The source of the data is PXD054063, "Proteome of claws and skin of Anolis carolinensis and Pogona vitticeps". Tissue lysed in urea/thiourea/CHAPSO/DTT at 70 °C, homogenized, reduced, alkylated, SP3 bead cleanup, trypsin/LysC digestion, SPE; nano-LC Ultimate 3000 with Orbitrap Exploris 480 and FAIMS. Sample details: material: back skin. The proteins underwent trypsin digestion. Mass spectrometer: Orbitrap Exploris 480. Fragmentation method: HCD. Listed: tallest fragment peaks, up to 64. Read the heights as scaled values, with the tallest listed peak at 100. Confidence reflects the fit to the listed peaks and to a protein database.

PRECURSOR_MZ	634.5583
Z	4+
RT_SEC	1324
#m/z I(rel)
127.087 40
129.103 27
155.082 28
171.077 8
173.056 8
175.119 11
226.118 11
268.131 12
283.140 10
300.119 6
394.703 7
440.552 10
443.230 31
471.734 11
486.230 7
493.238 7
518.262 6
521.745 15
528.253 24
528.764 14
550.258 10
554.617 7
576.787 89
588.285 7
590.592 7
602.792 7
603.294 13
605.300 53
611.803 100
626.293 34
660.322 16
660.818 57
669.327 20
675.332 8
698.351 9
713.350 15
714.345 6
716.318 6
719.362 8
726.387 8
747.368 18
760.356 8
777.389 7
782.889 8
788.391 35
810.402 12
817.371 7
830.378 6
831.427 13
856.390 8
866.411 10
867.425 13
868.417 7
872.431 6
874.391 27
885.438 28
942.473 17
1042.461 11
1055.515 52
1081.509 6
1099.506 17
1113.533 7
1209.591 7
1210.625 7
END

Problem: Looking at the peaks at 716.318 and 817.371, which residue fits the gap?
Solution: Observed difference: 101.053. Matching residue: threonine (T). Residue mass: 101.048.

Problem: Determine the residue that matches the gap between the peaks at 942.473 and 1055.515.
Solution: Gap of 113.042 observed, consistent with residue mass 113.048 for proline (P) with oxidation.

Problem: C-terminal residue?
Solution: Arginine, i.e. R.

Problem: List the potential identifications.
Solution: GDTGAKGETGPAGVQGPP(ox)GPP(ox)GEEGKR
ID confidence: probable, 90%

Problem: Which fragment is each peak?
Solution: 576.787 y11²⁺, 660.818 y13-NH3²⁺, 605.300 y12²⁺, 1055.515 y10, 127.087 int(GP-CO), 788.391 y7, 443.230 y8²⁺, 155.082 int(GP), 885.438 y8, 874.391 b10, 528.253 y10²⁺, 669.327 y13²⁺, 747.368 y15²⁺, 942.473 y9, 1099.506 b13, 660.322 y13-H2O²⁺, 521.745 b12²⁺, 867.425 y8-H2O, 831.427 y17²⁺, 268.131 int(GPP(ox)), 471.734 y9²⁺, 226.118 int(GPA), 175.119 y1, 1042.461 b12, 550.258 b13²⁺, 283.140 int(QGP), 171.077 int(P(ox)G), 856.390 b10-H2O, 173.056 b2, 782.889 y16²⁺, 675.332 y6, 817.371 b9, 554.617 y17³⁺, 486.230 b11²⁺, 868.417 y8-NH3, 1209.591 y12, 394.703 y7²⁺, 300.119 int(P(ox)GE), 716.318 b8, 1081.509 b13-H2O